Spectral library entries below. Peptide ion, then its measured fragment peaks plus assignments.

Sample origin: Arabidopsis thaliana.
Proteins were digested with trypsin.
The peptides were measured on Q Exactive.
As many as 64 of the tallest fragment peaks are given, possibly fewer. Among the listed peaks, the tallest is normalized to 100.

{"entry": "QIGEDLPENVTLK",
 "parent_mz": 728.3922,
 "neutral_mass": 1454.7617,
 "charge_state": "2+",
 "data": [[361.247,10,"y3"],[440.211,9],[460.314,4,"y4"],[508.204,6],[526.216,16,"b5-NH3"],[541.262,5,"PENVT internal"],[574.361,9,"y5"],[618.807,18],[638.321,11,"b6-H2O"],[653.364,11],[654.353,6,"PENVTL internal"],[710.864,6],[719.384,55,"prec-H2O^2"],[782.411,15],[800.455,100,"y7"],[895.495,12],[913.541,22,"y8"],[966.532,15],[1028.565,33,"y9"],[1126.555,20],[1214.628,92,"y11"],[1254.601,19]]}
Conf.: 99%

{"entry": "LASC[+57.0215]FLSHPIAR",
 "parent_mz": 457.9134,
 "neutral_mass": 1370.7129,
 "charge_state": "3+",
 "data": [[397.226,12],[409.224,11],[424.293,17],[456.299,100,"y4"],[470.773,25,"y8^2"],[550.785,28,"y9^2"],[593.346,56,"y5"],[594.282,36],[629.817,29,"y11^2"],[680.387,97,"y6"],[793.473,72,"y7"],[940.535,72,"y8"]]}
Conf.: 99%

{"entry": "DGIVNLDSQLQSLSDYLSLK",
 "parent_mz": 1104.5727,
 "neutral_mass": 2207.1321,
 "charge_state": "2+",
 "data": [[347.226,12,"y3"],[385.205,5,"b4"],[460.313,5,"y4"],[482.224,10,"b5-NH3"],[499.254,4,"b5"],[525.307,3],[558.254,2],[567.325,4],[595.311,8,"b6-NH3"],[612.335,11,"b6"],[616.361,3],[623.390,15],[710.344,3,"b7-NH3"],[727.373,5,"b7"],[738.406,7,"y6"],[740.429,3],[813.416,5],[825.446,22,"y7"],[938.520,12,"y8"],[943.504,3],[1007.533,6,"y9-H2O"],[1025.553,30,"y9"],[1038.498,4,"b10-NH3"],[1118.608,5],[1136.662,33],[1153.612,25,"y10"],[1223.709,31],[1238.714,12],[1266.697,39,"y11"],[1336.783,19],[1394.752,13,"y12"],[1437.842,17],[1481.784,43,"y13"],[1596.822,100,"y14"],[1709.903,34,"y15"],[1823.934,70,"y16"]]}
Conf.: 99%